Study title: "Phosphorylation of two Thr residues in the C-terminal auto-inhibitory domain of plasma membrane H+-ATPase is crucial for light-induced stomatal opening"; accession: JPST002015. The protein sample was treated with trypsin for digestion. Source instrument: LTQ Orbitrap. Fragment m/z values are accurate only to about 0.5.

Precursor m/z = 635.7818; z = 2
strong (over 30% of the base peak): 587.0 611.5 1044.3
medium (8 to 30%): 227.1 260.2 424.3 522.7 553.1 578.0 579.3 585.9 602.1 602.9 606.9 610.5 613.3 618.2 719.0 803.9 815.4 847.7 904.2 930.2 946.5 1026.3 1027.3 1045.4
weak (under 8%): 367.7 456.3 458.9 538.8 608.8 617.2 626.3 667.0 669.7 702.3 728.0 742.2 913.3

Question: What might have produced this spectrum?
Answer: ILNDSDS[Phospho]GELK [probable, 95%]; ILNDS[Phospho]DSGELK [outside chance, 5%]
The peaks do not settle the modification site.

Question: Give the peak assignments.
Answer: 227.1 = b2; 260.2 = y2; 456.3 = b4; 522.7 = y9^2; 579.3 = y10^2; 587.0 = precursor-H3PO4^2; 613.3 = y5; 815.4 = y7; 930.2 = y8; 946.5 = y9-H3PO4; 1026.3 = b10-H3PO4 or y9-H2O; 1027.3 = y9-NH3; 1044.3 = y9; 1045.4 = y9+i

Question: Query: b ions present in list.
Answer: b2 and b4.

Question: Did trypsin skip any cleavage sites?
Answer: Count: 0.